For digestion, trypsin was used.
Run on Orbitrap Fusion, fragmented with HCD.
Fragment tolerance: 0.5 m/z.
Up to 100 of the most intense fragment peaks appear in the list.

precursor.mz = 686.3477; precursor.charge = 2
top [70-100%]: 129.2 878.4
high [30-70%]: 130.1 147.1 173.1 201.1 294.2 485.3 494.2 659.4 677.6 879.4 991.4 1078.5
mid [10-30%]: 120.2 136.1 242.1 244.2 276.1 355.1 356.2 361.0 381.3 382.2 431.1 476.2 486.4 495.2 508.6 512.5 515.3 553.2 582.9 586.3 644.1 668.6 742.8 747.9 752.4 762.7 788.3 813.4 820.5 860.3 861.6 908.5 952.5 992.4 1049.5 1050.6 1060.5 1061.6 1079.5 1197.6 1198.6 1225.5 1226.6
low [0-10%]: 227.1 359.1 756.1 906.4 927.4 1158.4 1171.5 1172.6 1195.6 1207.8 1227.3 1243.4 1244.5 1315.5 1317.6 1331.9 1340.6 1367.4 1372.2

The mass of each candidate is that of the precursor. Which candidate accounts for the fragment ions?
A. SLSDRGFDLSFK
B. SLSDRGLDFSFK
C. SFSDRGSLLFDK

SLSDRGFDLSFK, candidate A.

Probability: 99%
Marked peaks: y(1)-18 (129.2) | b(8) (878.4) | y(1) (147.1) | a(2) (173.1) | y(2) (294.2) | b(8) iso1 (879.4) | y(4) (494.2) | p-18^2+ (677.6) | b(2) (201.1) | b(10) (1078.5) | y(8)^2+ (485.3) | b(9) (991.4) | y(3) (381.3) | b(10)-18 (1060.5) | b(10) iso1 (1079.5) | b(11) (1225.5) | b(11) iso1 (1226.6) | b(9) iso1 (992.4) | y(10)^2+ (586.3) | y(4) iso1 (495.2) | b(10)-18 iso1 (1061.6) | imm F (120.2) | b(8)-18 (860.3) | y(4)-18 or y(8)-18^2+ (476.2) | y(2)-18 (276.1) | y(7) (813.4) | y(10) (1171.5)